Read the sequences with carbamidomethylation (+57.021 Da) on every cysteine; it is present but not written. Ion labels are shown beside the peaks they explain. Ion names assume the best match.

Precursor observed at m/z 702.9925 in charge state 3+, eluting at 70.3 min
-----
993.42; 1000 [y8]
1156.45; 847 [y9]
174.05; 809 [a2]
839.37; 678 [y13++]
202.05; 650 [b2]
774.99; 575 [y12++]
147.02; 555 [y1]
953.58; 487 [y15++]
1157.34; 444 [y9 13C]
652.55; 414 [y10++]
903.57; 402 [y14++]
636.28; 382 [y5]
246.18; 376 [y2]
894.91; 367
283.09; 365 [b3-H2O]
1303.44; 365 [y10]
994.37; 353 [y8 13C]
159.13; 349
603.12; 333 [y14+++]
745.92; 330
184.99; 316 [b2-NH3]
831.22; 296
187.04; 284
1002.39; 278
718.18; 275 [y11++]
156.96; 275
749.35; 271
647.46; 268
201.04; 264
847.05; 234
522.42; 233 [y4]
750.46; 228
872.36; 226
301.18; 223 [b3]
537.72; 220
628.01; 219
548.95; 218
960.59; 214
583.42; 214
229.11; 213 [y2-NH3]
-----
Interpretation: NSVEENMFYGYHNIYVK, probability 0.99
PTMs: none; Chemical formula: C96H135N23O29S; Calculated monoisotopic mass: 2105.9517 Da; Matched intensity: 68%; Cleavages seen: 12 of 16; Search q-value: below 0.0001; Measured neutral mass: 2105.956 Da

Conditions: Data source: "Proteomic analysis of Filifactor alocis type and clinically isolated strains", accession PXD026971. The sample is from Filifactor alocis. The sample: material: cells; medium: fastidious anaerobe agar; time: 3 days; extract: tryptic digest (PreOmics iST). Proteins were digested with trypsin. The instrument in this experiment was Orbitrap Fusion; ions were fragmented by HCD. Low-resolution MS/MS; allow 0.5 m/z on fragment masses.